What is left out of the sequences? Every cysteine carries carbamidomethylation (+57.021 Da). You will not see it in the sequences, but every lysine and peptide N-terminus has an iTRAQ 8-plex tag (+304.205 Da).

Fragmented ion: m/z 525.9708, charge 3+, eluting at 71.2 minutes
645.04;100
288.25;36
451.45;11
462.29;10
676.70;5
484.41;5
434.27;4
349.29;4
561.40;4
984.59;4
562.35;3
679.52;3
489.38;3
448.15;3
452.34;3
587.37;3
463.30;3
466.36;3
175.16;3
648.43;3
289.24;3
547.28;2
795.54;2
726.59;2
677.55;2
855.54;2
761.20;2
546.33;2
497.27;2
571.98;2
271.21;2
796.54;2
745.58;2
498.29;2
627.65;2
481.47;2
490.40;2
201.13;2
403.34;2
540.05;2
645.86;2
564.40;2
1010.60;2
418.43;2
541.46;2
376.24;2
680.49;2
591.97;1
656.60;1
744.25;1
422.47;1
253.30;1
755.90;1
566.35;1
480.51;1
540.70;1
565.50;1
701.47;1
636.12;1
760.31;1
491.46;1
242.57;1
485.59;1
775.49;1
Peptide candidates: {"ELVERLEDLR": 0.98}
PTMs: only the fixed ones | Chemical formula: C61[13C]7H118N19[15N]O22 | Calculated monoisotopic mass: 1574.8935 Da | Backbone bonds with an ion: 5 of 9 | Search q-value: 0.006 | Protein match: Calcium uniporter protein (Mcu, A6K3V1) | Residues: 201-210 | Neutral mass: 1574.891 Da | Residues whose order the peaks leave open: V3-E7
Ion assignments:
y1	175.16
y2	288.25
b1	434.27
b2	547.28
b7 2+	587.37
b8 2+	645.04

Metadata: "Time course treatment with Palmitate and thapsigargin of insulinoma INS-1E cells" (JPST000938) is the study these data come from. Sample origin: Rattus rattus. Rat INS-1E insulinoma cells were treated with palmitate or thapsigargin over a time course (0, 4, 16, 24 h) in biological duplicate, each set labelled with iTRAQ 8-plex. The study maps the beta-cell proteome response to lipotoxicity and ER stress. Recorded for this sample: material: INS-1E insulinoma cells; strain: INS-1E. Proteins were proteolysed with trypsin. The peptide ions were fragmented by CID; the mass spectrometer was LTQ Orbitrap Velos. Low-resolution MS/MS; allow 0.5 m/z on fragment masses.